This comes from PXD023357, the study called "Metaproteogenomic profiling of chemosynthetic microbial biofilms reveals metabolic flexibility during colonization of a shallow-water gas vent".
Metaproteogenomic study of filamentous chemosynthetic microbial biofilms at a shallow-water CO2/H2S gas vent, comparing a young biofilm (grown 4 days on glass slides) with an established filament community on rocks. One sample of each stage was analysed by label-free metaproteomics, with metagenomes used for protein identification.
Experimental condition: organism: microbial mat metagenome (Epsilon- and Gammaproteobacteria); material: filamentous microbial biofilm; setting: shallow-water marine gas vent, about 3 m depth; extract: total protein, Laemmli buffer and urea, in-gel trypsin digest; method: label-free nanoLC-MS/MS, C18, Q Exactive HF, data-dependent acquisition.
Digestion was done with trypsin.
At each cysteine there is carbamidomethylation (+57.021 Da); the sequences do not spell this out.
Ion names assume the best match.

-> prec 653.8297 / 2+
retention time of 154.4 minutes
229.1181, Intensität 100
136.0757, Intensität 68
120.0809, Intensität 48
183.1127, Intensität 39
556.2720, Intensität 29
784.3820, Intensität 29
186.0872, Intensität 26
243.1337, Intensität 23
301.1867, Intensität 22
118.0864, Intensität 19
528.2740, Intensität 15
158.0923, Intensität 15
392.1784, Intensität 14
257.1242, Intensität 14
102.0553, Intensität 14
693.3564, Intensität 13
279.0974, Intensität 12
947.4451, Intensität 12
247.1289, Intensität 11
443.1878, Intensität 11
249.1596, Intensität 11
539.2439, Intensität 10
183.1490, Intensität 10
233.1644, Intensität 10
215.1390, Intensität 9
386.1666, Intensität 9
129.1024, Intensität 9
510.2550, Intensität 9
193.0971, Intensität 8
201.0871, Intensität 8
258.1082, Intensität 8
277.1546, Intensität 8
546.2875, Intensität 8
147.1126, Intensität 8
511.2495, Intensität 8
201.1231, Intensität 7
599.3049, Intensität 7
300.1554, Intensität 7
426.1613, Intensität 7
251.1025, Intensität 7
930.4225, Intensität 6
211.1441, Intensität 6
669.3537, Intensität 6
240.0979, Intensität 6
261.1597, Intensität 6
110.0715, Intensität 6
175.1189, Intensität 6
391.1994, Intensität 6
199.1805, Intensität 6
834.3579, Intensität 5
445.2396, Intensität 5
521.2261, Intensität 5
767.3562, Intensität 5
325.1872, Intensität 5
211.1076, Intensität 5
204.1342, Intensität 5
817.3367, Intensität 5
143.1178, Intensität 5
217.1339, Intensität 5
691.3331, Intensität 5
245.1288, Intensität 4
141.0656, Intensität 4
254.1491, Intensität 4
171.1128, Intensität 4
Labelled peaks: 118.09 -> y1 +V, 247.13 -> y2 +E, 257.12 -> b3 +QAG, 386.17 -> b4 +E, 443.19 -> b5 +G, 556.27 -> b6 +I, 669.35 -> b7 +L, 784.38 -> b8 +D, 947.45 -> b9 +Y, 229.12 -> y2-H2O, 240.10 -> b3-NH3, 426.16 -> b5-NH3, 539.24 -> b6-NH3, 767.36 -> b8-NH3, 930.42 -> b9-NH3, 528.27 -> a6, 143.12 -> internal GI-CO, 171.11 -> internal GI, 215.14 -> internal LE-CO, 243.13 -> internal LE, 249.16 -> internal YL-CO, 251.10 -> internal DY-CO, 258.11 -> internal AGE, 277.15 -> internal YL, 279.10 -> internal DY, 300.16 -> internal EGI, 392.18 -> internal LDY, 521.23 -> internal DYLE, 102.06 -> immonium E, 136.08 -> immonium Y
Proposed peptide: QAGEGILDYLEV
Posterior probability: 0.99
Modifications: none
Theoretical neutral mass: 1305.6452 Da
Backbone bonds with an ion: 9 of 11
Order not shown by the fragments: Q1-G3